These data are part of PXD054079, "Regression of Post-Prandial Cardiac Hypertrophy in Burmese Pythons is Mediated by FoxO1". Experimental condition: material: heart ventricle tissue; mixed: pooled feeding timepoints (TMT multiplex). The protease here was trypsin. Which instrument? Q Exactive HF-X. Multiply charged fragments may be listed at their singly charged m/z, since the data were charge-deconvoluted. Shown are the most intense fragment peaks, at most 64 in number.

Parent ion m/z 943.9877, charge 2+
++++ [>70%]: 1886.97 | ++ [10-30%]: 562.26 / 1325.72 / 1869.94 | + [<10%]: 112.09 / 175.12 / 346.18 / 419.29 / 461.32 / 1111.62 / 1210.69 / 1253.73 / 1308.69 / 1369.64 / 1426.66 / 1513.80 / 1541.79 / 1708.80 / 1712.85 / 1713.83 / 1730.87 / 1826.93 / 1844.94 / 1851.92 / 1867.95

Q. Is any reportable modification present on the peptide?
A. Yes, the peptide is modified: a TMTpro tag on the N-terminus.

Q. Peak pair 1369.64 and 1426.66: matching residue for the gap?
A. Subtraction gives 57.02, which matches the residue mass of glycine (G) (57.02).

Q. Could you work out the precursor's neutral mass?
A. 1885.961 Da, where the mass equals 2 times (m/z − 1.00728).

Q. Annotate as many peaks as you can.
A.
R-NH3 immonium: 112.09
y1: 175.12
y3: 346.18
b1: 461.32
y5: 562.26
b7: 1111.62
b8: 1210.69
b9-NH3: 1308.69
b9: 1325.72
y12: 1369.64
y13: 1426.66
a11: 1513.80
b11: 1541.79
b13: 1712.85
precursor: 1886.97

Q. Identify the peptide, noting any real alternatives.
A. [+304.2071]-RGPGLYYVDSEGNR
Match confidence: confident

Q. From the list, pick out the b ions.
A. b1, b7, b8, b9, b11 and b13.

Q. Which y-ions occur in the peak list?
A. y1, y3, y5, y12 and y13.

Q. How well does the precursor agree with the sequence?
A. That is an error of +0.1 ppm, since the calculated m/z is 943.9876.